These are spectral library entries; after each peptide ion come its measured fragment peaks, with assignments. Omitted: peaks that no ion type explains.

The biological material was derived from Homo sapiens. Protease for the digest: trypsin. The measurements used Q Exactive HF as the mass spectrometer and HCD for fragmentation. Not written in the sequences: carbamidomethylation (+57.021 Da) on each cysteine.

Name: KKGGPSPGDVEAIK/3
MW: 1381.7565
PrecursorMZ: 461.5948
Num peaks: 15
102.06 11 imm E
129.10 100 b2++
130.09 23 y1-NH3
147.11 49 y1
186.12 20 b4++
260.20 16 y2
270.11 10 internal PGD
331.23 8 y3
414.73 55 y8++
555.33 25 b6
559.35 13 y5
569.25 12 internal PGDVEA
674.37 12 y6
731.39 38 y7
828.45 29 y8
Assignment confidence: confident